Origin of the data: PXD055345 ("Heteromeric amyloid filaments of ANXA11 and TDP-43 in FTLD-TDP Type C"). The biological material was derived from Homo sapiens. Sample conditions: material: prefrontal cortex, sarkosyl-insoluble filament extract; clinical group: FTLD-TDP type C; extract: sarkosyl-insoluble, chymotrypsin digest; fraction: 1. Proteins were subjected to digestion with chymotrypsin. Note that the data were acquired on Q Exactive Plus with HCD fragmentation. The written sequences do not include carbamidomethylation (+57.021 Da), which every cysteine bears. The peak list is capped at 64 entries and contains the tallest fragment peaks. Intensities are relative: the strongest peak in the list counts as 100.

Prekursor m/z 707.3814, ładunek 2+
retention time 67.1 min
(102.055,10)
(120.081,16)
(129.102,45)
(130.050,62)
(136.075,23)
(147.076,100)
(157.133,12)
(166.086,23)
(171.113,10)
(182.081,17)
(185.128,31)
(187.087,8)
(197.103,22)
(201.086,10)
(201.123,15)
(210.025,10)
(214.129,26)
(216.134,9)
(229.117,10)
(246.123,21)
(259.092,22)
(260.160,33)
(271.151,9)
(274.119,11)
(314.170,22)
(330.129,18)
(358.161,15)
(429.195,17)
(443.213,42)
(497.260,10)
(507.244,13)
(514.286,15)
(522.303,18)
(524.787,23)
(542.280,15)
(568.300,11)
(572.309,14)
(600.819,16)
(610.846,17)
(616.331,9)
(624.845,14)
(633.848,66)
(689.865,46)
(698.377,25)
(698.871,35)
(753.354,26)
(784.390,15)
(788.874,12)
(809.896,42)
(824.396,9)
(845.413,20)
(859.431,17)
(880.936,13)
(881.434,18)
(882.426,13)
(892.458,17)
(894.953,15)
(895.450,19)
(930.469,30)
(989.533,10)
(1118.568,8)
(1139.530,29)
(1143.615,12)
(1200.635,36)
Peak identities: 166.086 y1 +F, 522.303 y4 +RSL, 989.533 y8, 1143.615 y10 +PG, 572.309 y10(2+), 1200.635 y11 +G, 600.819 y11(2+), 214.129 b2 +GR, 271.151 b3 +G, 892.458 b9, 524.787 b10(2+) +R, 568.300 b11(2+) +S, 624.845 b12(2+) +L, 197.103 b2-NH3, 1118.568 b11-NH3, 616.331 b12-NH3(2+), 698.377 precursor-H2O(2+), 698.871 precursor-NH3(2+), 102.055 immonium E, 120.081 immonium F
Proposed peptide: GRGPGPLQERSLF (prob. 0.99)
Modified residues: none; Elemental formula: C62H100N20O18; Explained intensity: 26%; Bond coverage: 7 of 12; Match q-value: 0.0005; From protein: Matrin-3 (MATR3, P43243); Residues: 254-266; Specificity: one end was not made by the enzyme; Order not shown by the fragments: G1-R2, P4-G5, P6-E9